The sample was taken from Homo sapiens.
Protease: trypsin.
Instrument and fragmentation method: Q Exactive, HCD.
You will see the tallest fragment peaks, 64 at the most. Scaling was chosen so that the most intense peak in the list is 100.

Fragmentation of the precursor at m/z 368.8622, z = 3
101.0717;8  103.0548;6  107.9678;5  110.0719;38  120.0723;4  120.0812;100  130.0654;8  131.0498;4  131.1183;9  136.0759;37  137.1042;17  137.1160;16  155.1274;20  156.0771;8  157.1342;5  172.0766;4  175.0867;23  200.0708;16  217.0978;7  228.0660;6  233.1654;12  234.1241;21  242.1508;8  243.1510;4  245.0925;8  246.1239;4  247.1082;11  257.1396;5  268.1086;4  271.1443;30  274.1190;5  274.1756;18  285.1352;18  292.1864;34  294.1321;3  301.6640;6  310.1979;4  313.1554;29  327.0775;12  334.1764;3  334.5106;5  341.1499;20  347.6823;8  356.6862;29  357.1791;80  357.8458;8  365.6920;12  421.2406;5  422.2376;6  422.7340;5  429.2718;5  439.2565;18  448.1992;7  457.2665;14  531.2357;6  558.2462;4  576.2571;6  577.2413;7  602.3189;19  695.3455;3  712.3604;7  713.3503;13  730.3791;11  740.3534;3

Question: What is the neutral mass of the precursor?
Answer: 1103.565 Da, calculated as (m/z − 1.00728) × 3.

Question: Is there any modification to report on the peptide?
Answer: Yes, namely a heavy SILAC label on K8.

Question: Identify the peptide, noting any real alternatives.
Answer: NFIQYFHK(+8)
How sure: 0.99

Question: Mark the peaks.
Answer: F immonium (120.0812); y5-17^2 (357.1791); H immonium (110.0719); Y immonium (136.0759); y2 (292.1864); a2 (234.1241); y1 (155.1274); y4 (602.3189); y3 (439.2565); y2-18 (274.1756); int. FH (285.1352); y1-18 (137.1160); y5-17 (713.3503); y5^2 (365.6920); y5 (730.3791); int. IQ (242.1508); b2-17 (245.0925); Q immonium (101.0717); int. YFH (448.1992); y6^2 (422.2376); int. QYFH (576.2571); y4^2 (301.6640); int. FH-28 (257.1396)

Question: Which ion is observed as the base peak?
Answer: m/z 120.0812 = F immonium; the immonium ion of phenylalanine.

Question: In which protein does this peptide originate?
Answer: Eukaryotic translation initiation factor 3 subunit L (EIF3L, Q9Y262), residues 54 to 61.

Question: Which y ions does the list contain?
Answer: y1, y2, y3, y4, y5 and y6.

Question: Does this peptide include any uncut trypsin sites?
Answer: No missed sites.